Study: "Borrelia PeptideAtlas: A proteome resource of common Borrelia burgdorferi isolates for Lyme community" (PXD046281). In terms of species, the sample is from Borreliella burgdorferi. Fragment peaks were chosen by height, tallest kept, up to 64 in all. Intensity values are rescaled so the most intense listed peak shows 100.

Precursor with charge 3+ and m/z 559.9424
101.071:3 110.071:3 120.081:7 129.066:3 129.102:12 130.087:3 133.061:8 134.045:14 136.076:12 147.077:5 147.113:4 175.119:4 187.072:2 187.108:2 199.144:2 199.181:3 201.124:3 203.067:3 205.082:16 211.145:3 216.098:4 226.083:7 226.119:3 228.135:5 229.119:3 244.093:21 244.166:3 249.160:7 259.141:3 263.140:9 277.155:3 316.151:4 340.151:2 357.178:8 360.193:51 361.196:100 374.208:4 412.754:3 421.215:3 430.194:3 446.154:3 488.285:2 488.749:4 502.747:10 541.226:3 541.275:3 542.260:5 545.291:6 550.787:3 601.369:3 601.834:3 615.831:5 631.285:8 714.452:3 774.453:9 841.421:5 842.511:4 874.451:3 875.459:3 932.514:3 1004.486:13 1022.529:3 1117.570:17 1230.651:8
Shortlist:
#1 DKYSHPLYLLN(deam)QAD (prob. 0.80)
#2 DKYSHPLYLLNQ(deam)AD (prob. 0.15)
Precursor neutral mass: 1676.805 Da
Peaks accounted for under the best match:
  134.045 y1+
  205.082 y2+
  631.285 b5+
  841.421 b7+
  421.215 b7++
  1004.486 b8+
  502.747 b8++
  1117.570 b9+
  1230.651 b10+
  615.831 b10++
  187.072 y2-H2O+
  226.119 b2-H2O+
  357.178 int(LN(deam)Q)
  374.208 int(PLY)
  101.071 imm. Q
  110.071 imm. H
  136.076 imm. Y